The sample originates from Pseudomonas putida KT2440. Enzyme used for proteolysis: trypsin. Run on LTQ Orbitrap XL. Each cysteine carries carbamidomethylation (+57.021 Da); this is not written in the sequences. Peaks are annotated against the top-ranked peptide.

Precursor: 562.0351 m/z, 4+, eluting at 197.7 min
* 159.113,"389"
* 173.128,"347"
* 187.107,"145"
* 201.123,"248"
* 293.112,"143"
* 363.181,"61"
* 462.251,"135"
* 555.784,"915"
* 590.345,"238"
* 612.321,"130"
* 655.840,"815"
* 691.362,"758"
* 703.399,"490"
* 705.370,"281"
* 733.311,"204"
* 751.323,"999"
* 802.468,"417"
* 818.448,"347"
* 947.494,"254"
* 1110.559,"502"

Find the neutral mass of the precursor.
By the relation M = (m/z − 1.00728) × 4, M is 2244.111 Da.

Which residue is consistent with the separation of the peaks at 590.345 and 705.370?
The two peaks differ by 115.025; this matches aspartate (D), residue mass 115.027.

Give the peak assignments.
363.181 (y3 +MGR), 462.251 (y4 +V), 590.345 (y5 +K), 705.370 (y6 +D), 818.448 (y7 +L), 947.494 (y8 +E), 1110.559 (y9 +Y), 555.784 (y9++), 612.321 (y10++ +I), 655.840 (y11++ +S), 691.362 (y12++ +A), 751.323 (b7), 733.311 (b7-H2O), 173.128 (internal SI-CO), 201.123 (internal SI), 293.112 (internal YE)

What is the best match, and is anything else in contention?
EKGSSFDIASIYELDKVMGR
Match probability: 0.99
Could also be: none

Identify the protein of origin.
ornithine decarboxylase (speC, Q88PI6), residues 70 to 89.